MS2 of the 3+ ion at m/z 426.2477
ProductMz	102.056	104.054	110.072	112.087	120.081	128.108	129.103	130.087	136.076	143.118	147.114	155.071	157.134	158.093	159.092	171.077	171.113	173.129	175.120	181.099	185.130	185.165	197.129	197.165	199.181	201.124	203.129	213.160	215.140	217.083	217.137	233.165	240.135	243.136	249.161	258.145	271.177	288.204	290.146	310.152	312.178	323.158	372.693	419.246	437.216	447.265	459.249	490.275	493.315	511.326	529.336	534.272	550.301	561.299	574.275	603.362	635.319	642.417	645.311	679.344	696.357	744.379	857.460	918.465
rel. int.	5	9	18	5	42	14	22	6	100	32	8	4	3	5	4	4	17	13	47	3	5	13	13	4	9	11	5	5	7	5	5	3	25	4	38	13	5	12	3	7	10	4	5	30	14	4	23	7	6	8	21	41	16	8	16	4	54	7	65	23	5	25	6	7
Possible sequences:
1. KLVSTLTDMIR	99%
Modifications: none | Chemical formula: C55H101N15O17S | Calculated mass: 1275.7221 Da | Explained intensity: 26% | Backbone bonds with an ion: 6 of 10 | Source protein: Uncharacterized protein (HWQ14_02115, A0A7H8U9J0) | Protein positions: 196-206 | Observed mass: 1275.721 Da | Stretches of unproven order: K1-T5
Ions assigned:
104.054 imm M
112.087 imm R-17
158.093 y1-17
175.120 y1
271.177 y2-17
288.204 y2
419.246 y3
511.326 b5-18
529.336 b5
534.272 y4
635.319 y5
642.417 b6
918.465 y8-18

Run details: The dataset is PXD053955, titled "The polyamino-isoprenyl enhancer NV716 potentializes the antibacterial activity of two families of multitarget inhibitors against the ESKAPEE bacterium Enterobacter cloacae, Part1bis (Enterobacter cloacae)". Taxonomy: Enterobacter cloacae. Sample details: strain: ATCC 23355; material: cell lysate; extract: streptavidin enrichment of click-labelled proteins. Protease for the digest: trypsin. Tandem mass spectra were obtained on Q Exactive Plus. Fragments with a clear isotope pattern were recalculated as singly charged ions.